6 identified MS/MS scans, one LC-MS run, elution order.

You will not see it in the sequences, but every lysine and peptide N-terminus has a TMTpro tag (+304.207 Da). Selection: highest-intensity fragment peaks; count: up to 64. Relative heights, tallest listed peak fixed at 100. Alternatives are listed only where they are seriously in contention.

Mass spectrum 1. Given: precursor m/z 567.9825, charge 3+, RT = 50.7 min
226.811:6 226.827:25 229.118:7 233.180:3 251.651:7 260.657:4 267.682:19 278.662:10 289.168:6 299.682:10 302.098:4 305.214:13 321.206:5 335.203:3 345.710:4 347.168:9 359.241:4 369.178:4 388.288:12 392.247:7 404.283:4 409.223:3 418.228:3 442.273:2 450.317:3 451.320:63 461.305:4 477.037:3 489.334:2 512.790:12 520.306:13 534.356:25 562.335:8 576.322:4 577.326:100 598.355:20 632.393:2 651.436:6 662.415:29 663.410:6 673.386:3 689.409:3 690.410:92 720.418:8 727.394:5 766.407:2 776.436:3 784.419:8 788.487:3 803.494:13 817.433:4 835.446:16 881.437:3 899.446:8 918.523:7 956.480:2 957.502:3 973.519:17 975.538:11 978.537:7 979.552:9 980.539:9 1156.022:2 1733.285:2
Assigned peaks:
451.32	y1+
598.36	y2+
299.68	y2++
727.39	y3+
784.42	y4+
899.45	y5+
392.25	b1+
520.31	b2+
577.33	b3+
690.41	b4+
803.49	b5+
918.52	b6+
975.54	b7+
534.36	y2-CH4SO+
267.68	y2-CH4SO++
720.42	y4-CH4SO+
766.41	y4-H2O+
835.45	y5-CH4SO+
881.44	y5-H2O+
673.39	b4-NH3+
662.42	a4+
229.12	internal ID
302.10	internal DGE
305.21	tag ion
Peptide call: SQGLIDGEM[Oxidation]K (prob. 0.99)
Mods: oxidation on M9
Chemical formula: C60[13C]14H126N14[15N]4O24S
Explained intensity: 68%
Protein: Peptidyl-dipeptidase (dcp, Q6MII6)
Observed mass: 1700.926 Da

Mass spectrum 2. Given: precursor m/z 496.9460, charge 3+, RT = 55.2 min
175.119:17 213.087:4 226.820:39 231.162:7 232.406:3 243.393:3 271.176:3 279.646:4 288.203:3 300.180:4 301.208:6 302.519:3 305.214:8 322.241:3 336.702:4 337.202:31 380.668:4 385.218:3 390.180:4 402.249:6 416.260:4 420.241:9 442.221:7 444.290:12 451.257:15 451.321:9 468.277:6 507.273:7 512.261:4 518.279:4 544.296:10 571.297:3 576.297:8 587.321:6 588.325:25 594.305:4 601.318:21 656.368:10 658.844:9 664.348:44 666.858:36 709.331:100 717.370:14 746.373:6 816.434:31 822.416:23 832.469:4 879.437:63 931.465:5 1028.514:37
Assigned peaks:
175.12	y1+
288.20	y2+
402.25	y3+
588.33	y4+
717.37	y5+
816.43	y6+
931.47	y7+
1028.51	y8+
231.16	b1++
337.20	b3++
451.26	b5++
544.30	b6++
601.32	b7++
271.18	y2-NH3+
385.22	y3-NH3+
571.30	y4-NH3+
656.37	b3-NH3+
305.21	tag ion
Peptide call: RPDVEWNLR (prob. 0.99)
Mods: only the fixed ones
Chemical formula: C60[13C]7H106N18[15N]2O18
Explained intensity: 36%
Protein: (2Fe-2S) ferredoxin domain-containing protein (Bd2920, Q6MJ63)
Observed mass: 1487.816 Da

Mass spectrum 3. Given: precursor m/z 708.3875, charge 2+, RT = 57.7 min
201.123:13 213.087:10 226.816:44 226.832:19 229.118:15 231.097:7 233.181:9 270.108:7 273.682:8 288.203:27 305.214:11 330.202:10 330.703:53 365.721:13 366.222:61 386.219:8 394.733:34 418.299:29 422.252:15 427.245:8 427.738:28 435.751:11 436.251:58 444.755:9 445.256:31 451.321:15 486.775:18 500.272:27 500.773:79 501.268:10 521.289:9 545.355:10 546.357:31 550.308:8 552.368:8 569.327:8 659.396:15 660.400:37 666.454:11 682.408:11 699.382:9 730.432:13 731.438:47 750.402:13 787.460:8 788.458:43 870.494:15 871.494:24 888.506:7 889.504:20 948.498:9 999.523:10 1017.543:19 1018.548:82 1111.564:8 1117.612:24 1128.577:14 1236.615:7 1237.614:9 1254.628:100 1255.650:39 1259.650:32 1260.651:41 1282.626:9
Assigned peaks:
288.20	y2+
948.50	y8+
569.33	b2+
682.41	b3+
870.49	b5+
999.52	b6+
1128.58	b7+
699.38	precursor-H2O++
305.21	tag ion
Peptide call: YTLSTEELR (prob. 0.90)
Mods: only the fixed ones
Chemical formula: C56[13C]7H103N13[15N]2O21
Explained intensity: 8%
Protein: Menaquinone-specific isochorismate synthase (menF, Q6MHQ4)
Observed mass: 1414.760 Da

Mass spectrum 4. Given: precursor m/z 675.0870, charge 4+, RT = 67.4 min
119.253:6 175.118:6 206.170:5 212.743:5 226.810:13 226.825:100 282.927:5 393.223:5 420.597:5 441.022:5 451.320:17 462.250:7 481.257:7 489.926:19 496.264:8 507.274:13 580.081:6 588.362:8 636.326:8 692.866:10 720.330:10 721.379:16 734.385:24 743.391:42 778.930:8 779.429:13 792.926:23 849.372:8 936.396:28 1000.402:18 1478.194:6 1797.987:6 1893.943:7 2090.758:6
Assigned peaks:
175.12	y1+
393.22	y3+
1000.40	y8+
507.27	b2+
636.33	b9++
692.87	b10++
462.25	b10+++
743.39	b11++
792.93	b12++
720.33	y6-CH4SO+
849.37	y7-CH4SO+
734.39	b11-H2O++
Peptide call: SDMTHARPALTVLSEDEM[Oxidation]AFR (prob. 0.90)
Mods: oxidation on M18
Chemical formula: C108[13C]7H186N30[15N]2O38S2
Explained intensity: 37%
Protein: Short/branched chain specific acyl-CoA dehydrogenase, mitochondrial (Bd1973, Q6MLN4)
Observed mass: 2696.319 Da

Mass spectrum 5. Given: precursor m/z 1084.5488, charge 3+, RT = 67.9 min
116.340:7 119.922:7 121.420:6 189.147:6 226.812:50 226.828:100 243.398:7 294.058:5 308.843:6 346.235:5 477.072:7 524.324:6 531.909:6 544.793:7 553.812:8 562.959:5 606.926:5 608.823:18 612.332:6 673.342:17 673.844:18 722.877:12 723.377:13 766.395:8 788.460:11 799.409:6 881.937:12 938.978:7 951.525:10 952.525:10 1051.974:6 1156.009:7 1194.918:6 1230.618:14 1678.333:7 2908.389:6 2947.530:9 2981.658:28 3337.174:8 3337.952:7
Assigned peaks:
1230.62	y8+
788.46	b5+
951.53	b6+
544.79	b7++
608.82	b8++
673.34	b9++
722.88	b10++
766.40	b11++
673.84	b9++ 13C
723.38	b10++ 13C
952.53	b6+ 13C
Peptide call: GALNQYHQEVSTEIFPSEKESYS (prob. 0.90)
Mods: only the fixed ones
Chemical formula: C132[13C]14H221N31[15N]4O48
Explained intensity: 28%
Protein: 3-methyl-2-oxobutanoate hydroxymethyltransferase (panB, Q6MHI3)
Observed mass: 3250.625 Da

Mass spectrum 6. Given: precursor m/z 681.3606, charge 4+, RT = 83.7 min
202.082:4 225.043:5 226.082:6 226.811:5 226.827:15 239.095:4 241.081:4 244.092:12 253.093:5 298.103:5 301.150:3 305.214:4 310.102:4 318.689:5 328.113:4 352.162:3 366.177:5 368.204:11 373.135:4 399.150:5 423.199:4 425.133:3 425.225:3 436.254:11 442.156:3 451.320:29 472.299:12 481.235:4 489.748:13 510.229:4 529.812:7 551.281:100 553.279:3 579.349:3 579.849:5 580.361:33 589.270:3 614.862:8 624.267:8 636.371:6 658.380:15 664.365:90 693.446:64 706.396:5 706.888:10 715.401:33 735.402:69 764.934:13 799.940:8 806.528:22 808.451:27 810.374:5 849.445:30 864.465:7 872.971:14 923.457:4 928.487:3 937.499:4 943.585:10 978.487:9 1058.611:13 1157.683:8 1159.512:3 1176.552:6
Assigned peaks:
451.32	y1+
580.36	y2+
693.45	y3+
806.53	y4+
943.59	y5+
472.30	y5++
1058.61	y6+
529.81	y6++
1157.68	y7+
579.35	y7++
614.86	y8++
658.38	y9++
715.40	y10++
764.93	y11++
808.45	y12++
872.97	y13++
937.50	y14++
436.25	b1+
551.28	b2+
664.37	b3+
735.40	b4+
849.45	b5+
978.49	b6+
706.40	y10-H2O++
706.89	y10-NH3++
799.94	y12-NH3++
864.47	y13-NH3++
928.49	y14-H2O++
1176.55	b8-H2O+
636.37	a3+
202.08	internal NS
226.08	internal NE-H2O
244.09	internal NE
253.09	internal DH
301.15	internal SVN
352.16	internal VDH
366.18	internal DHI
373.14	internal NEE
423.20	internal AVDH
305.21	tag ion
579.85	y7++ 13C
Peptide call: MDIANEESVNSAVDHILEK (prob. 0.99)
Mods: only the fixed ones
Chemical formula: C104[13C]14H194N26[15N]4O40S
Explained intensity: 85%
Protein: 3-oxoacyl-[acyl-carrier-protein] reductase (B9G79_09045, A0A1Z3N8A1)
Observed mass: 2721.413 Da

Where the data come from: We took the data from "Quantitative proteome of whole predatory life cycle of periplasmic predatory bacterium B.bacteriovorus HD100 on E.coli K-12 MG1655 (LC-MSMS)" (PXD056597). Sample source (organism): Bdellovibrio bacteriovorus HD100. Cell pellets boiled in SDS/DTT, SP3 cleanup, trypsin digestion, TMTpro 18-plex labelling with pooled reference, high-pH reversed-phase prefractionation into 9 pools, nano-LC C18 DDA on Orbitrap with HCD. Sample details: strain: HD100 and K-12 MG1655; material: cell pellet; genotype: wild type; medium: Ca/HEPES buffer. Digestion of the proteins employed trypsin. Note that the instrument was Orbitrap Fusion Lumos.